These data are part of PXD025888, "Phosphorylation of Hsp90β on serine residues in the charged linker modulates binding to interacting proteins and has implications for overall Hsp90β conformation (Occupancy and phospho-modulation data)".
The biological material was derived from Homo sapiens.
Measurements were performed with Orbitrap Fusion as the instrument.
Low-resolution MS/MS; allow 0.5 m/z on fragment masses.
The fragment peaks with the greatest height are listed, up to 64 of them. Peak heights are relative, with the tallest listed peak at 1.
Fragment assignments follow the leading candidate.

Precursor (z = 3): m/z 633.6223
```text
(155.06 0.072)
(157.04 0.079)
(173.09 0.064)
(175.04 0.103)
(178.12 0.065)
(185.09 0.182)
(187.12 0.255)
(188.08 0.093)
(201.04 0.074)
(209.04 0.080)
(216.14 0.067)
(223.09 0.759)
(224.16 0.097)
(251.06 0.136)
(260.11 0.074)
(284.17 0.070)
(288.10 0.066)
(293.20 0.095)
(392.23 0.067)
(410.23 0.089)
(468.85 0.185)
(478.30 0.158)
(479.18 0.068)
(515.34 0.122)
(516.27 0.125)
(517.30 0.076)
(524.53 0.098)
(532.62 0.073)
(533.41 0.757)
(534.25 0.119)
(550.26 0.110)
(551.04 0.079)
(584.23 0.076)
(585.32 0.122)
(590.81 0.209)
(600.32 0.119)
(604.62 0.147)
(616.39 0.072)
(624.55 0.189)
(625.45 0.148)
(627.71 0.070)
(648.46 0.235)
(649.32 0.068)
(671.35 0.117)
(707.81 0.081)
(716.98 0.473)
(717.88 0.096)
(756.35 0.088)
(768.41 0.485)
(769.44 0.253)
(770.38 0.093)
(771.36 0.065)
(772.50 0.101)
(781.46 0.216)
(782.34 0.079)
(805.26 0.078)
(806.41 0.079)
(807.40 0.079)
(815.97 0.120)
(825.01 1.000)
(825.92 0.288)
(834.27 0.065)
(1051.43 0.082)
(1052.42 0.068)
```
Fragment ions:
- y_1 +R[Label:13C(6)15N(4)], 185.09
- y_2 2+ +Q, 157.04
- y_3 +P, 410.23
- y_5 +NF, 671.35
- y_7 2+ +R[Label:13C(6)15N(4)]V, 468.85
- y_8 2+ +E, 533.41
- y_9 2+ +D, 590.81
- y_10 2+ +D, 648.46
- y_11 2+ +H, 716.98
- y_11 3+, 478.30
- y_12 2+ +E, 781.46
- y_13 2+ +S, 825.01
- b_2 +SY, 251.06
- b_7, 834.27
- y_3-H2O, 392.23
- y_12-H2O 2+, 772.50
- y_13-H2O 2+, 815.97
- a_2, 223.09
- p-H2O 3+, 627.71
Candidate: SYSEHDDER[Label:13C(6)15N(4)]VNFPQR[Label:13C(6)15N(4)] [99%]
Modified residues: a heavy SILAC label on R9 and a heavy SILAC label on R15
Molecular formula: C67[13C]12H115N17[15N]8O29
Theoretical neutral mass: 1897.8458 Da
Backbone bonds with an ion: 11 of 14
Protein's organism: Homo sapiens